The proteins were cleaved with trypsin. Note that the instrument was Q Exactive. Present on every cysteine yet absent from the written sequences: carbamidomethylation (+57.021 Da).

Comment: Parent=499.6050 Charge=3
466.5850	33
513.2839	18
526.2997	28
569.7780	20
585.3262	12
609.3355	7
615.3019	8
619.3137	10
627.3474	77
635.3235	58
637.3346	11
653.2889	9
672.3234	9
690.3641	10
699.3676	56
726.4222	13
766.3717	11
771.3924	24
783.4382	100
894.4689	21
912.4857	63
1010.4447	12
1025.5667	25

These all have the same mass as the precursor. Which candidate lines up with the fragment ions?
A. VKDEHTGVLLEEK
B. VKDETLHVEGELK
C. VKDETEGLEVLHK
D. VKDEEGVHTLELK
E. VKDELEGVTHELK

E, peptide VKDELEGVTHELK. How many b and y ions match? 4 for A, 5 for B, 4 for C, 5 for D and 12 for E.

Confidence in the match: 99%
Fragment ions:
  466.5850 y12+++
  513.2839 y9++
  526.2997 y4
  585.3262 b5
  609.3355 y5-H2O
  619.3137 b11++
  627.3474 y5
  635.3235 y11++
  690.3641 y12-H2O++
  699.3676 y12++
  726.4222 y6
  771.3924 b7
  783.4382 y7
  894.4689 y8-H2O
  912.4857 y8
  1025.5667 y9